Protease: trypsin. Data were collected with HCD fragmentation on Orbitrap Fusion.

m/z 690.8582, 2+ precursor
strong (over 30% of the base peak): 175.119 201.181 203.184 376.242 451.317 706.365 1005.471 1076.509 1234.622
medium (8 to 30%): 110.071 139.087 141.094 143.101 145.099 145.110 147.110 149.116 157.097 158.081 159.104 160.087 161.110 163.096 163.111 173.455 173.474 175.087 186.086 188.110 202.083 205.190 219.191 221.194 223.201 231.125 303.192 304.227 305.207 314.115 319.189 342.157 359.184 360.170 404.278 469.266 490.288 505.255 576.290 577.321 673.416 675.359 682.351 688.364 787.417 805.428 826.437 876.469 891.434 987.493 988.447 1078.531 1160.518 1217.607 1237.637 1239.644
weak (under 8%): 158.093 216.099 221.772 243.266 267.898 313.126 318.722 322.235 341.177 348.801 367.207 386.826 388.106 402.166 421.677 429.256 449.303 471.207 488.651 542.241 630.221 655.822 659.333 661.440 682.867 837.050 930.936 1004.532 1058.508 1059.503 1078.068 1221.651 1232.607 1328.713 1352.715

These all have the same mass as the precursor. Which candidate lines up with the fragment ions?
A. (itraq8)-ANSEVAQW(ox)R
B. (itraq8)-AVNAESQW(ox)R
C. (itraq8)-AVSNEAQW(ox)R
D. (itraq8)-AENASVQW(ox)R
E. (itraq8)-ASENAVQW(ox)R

Answer: A

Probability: 90%
Fragment assignments: 175.12 = y1, 505.26 = y3, 576.29 = y4, 675.36 = y5, 891.43 = y7, 1005.47 = y8, 490.29 = b2, 577.32 = b3, 706.37 = b4, 805.43 = b5, 876.47 = b6, 1004.53 = b7, 158.09 = y1-NH3, 359.18 = y2-H2O, 360.17 = y2-NH3, 988.45 = y8-NH3, 688.36 = b4-H2O, 787.42 = b5-H2O, 987.49 = b7-NH3, 682.35 = precursor-NH3²⁺